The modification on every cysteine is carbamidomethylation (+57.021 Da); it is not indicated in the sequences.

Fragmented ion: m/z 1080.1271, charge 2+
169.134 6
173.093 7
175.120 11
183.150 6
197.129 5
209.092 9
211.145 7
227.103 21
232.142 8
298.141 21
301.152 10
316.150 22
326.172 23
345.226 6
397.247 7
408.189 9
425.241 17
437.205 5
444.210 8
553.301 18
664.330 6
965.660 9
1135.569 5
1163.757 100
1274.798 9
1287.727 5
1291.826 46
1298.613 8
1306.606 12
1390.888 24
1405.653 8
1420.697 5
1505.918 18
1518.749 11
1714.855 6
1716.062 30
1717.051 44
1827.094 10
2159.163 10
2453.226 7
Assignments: y1 175.120, y2 232.142, y3 345.226, y9 965.660, y11 1163.757, y12 1291.826, y13 1390.888, y14 1505.918, y16 1716.062, b3 316.150, b4 444.210, y12-NH3 1274.798, y17-NH3 1827.094, b2-H2O 227.103, b3-H2O 298.141, TA internal 173.093, PL-CO internal 183.150, PL internal 211.145, TAQ internal 301.152, PLD internal 326.172, PLDV internal 425.241, PLDVQ internal 553.301
Assignment: (ac)-TTAQPLDVQPTPLALLLLGR - 0.99
Mods: acetylation on the N-terminus
Molecular formula: C98H167N25O29
Calculated monoisotopic mass: 2158.2362 Da
Error: +1.6 ppm
Share of listed intensity explained: 72%
Cleavages seen: 10 of 19
Protein: Quinolinate synthase (nadA, A0ABY3Z9G7)
Protein positions: 2-21
Organism: Streptomyces rimosus
Measured neutral mass: 2158.240 Da
Order not shown by the fragments: T1-A3, P5-L6, P10-T11, P12-L17

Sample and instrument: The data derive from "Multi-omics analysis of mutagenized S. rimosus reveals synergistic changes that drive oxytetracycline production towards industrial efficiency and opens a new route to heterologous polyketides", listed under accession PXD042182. The sample was obtained from Streptomyces rimosus subsp. rimosus. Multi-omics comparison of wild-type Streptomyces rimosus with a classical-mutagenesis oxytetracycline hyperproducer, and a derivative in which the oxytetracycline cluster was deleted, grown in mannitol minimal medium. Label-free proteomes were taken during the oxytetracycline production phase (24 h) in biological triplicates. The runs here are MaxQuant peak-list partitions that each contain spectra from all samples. Recorded for this sample: material: cells. Digested with trypsin. Instrument used: Q Exactive HF. Where isotope peaks gave a fragment's charge, it was converted to its singly charged m/z.